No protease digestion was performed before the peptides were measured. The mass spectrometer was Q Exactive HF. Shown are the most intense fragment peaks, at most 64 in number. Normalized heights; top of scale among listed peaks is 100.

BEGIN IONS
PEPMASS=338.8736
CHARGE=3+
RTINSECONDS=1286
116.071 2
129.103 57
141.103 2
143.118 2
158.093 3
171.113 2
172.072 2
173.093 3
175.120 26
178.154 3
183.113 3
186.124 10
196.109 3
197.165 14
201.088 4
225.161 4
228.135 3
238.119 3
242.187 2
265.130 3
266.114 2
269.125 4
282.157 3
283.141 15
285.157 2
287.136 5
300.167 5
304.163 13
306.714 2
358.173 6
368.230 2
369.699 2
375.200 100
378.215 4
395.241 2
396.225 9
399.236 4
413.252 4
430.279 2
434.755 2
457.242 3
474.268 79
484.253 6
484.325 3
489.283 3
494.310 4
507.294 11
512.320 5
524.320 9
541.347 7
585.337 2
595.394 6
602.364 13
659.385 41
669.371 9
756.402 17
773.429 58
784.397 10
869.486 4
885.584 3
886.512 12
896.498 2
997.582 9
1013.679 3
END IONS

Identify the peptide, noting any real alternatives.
{"KINGKVAER": "confident"}

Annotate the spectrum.
m/z 175.12: y1+
m/z 304.16: y2+
m/z 375.20: y3+
m/z 474.27: y4+
m/z 602.36: y5+
m/z 659.39: y6+
m/z 773.43: y7+
m/z 886.51: y8+
m/z 242.19: b2+
m/z 413.25: b4+
m/z 541.35: b5+
m/z 158.09: y1-NH3+
m/z 287.14: y2-NH3+
m/z 358.17: y3-NH3+
m/z 457.24: y4-NH3+
m/z 585.34: y5-NH3+
m/z 756.40: y7-NH3+
m/z 378.22: y7-H2O++
m/z 869.49: y8-NH3+
m/z 434.76: y8-H2O++
m/z 225.16: b2-NH3+
m/z 395.24: b4-H2O+
m/z 396.23: b4-NH3+
m/z 524.32: b5-NH3+
m/z 143.12: internal VA-CO
m/z 171.11: internal VA
m/z 172.07: internal NG
m/z 173.09: internal AE-CO
m/z 186.12: internal GK
m/z 201.09: internal AE
m/z 228.14: internal IN
m/z 285.16: internal ING
m/z 300.17: internal NGK
m/z 399.24: internal NGKV

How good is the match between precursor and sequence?
theoretical_mz=338.8733; error=+0.8 ppm.

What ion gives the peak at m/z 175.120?
Assignment for m/z 175.120: y1+, i.e. the last residue (R), charge 1+.